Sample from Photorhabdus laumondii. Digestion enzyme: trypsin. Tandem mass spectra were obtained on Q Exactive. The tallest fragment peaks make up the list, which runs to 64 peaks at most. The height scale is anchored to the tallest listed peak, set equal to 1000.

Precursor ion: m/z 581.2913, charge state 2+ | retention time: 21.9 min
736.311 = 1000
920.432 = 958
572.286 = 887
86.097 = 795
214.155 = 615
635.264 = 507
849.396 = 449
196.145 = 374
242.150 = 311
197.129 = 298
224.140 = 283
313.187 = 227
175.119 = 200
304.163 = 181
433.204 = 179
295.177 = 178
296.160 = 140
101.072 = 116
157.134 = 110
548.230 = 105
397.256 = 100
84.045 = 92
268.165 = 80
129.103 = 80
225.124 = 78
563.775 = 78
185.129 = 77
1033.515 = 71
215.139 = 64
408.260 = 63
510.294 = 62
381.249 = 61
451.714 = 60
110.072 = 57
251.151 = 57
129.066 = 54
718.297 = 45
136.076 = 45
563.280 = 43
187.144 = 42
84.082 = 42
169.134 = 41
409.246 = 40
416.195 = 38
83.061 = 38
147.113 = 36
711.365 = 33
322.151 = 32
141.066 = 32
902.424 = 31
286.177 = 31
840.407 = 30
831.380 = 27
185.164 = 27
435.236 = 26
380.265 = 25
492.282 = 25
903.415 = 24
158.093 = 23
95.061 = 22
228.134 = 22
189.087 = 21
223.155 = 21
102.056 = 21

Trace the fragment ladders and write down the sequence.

The 2+ precursor at m/z 581.2913 corresponds to a neutral mass of 1160.568 Da.

y series, reading in from the C-terminus, initial value water plus a proton (19.018):
y1 175.119: +156.101 = R
y2 304.163: +129.044 = E
y3 433.204: +129.041 = E
y4 548.230: +115.026 = D
y5 635.264: +87.034 = S
y6 736.311: +101.047 = T
y7 849.396: +113.085 = L/I
y8 920.432: +71.036 = A
y9 1033.515: +113.083 = L/I
The last y ion falls 128.06 short of MH+, which corresponds to Q

The b ions, taken from the N-terminus, build up from a proton (1.007):
b2 242.150: +241.143 = a gap consistent with L/I + Q
b3 313.187: +71.037 = A

Calculated mass 1160.567 Da; matched peptide QLALTSDEER. The masses do not tell L from I, so that choice is not read from the ladders.

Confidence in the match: very strong
Fragment annotation: 84.045 = immonium E-H2O; 86.097 = immonium L/I; 101.072 = a1; 102.056 = immonium E; 157.134 = int. LA-CO; 158.093 = y1-NH3; 175.119 = y1; 185.129 = int. LA; 187.144 = int. LT-CO; 189.087 = int. TS; 197.129 = int. LT-H2O; 214.155 = a2; 215.139 = int. LT; 224.140 = b2-H2O; 225.124 = b2-NH3; 242.150 = b2; 268.165 = int. ALT-H2O; 286.177 = int. ALT; 295.177 = b3-H2O; 296.160 = b3-NH3; 304.163 = y2; 313.187 = b3; 408.260 = b4-H2O; 409.246 = b4-NH3; 416.195 = y7-H2O++; 433.204 = y3; 451.714 = y8-H2O++; 510.294 = b5-NH3; 548.230 = y4; 572.286 = p-H2O++; 635.264 = y5; 711.365 = b7-H2O; 718.297 = y6-H2O; 736.311 = y6; 831.380 = y7-H2O; 840.407 = b8-H2O; 849.396 = y7; 902.424 = y8-H2O; 903.415 = y8-NH3; 920.432 = y8; 1033.515 = y9